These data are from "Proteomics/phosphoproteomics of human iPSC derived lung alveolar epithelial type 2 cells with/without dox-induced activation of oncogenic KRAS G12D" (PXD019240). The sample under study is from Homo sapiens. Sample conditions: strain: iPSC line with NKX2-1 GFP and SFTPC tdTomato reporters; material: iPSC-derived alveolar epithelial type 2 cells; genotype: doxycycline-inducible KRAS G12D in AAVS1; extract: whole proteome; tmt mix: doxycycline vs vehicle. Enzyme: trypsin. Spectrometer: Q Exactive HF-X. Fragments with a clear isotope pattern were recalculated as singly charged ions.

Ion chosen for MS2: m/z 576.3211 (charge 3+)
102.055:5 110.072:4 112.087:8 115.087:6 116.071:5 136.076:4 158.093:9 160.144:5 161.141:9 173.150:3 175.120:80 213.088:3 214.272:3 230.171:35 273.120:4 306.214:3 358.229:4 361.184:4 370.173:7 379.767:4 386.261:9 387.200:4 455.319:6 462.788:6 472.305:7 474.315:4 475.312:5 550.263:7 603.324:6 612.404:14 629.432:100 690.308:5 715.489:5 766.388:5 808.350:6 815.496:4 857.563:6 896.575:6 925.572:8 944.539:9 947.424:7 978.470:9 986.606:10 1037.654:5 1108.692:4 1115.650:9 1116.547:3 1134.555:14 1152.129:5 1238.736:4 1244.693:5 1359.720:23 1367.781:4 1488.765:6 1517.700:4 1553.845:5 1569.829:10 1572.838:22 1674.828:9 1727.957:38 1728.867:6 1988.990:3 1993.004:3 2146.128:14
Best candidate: [TMT6plex]-EAK[TMT6plex]HIAEEADR (near certain)
PTMs: a TMT 6/10/11-plex tag on the N-terminus and a TMT 6/10/11-plex tag on K3
Molecular formula: C68[13C]8H125N19[15N]2O24
Calculated mass: 1725.9415 Da
Precursor mass error: -0.0 ppm
Cleavages seen: 5 of 10
Observed mass: 1725.941 Da
Residues whose order the peaks leave open: E1-H4, A9-D10
Annotated peaks:
175.120,y1
230.171,cleaved tag
158.093,y1-NH3
112.087,immonium R-NH3
462.788,b4^2
690.308,y6
1037.654,b5
102.055,immonium E
110.072,immonium H
1108.692,b6
361.184,y3
273.120,y2-NH3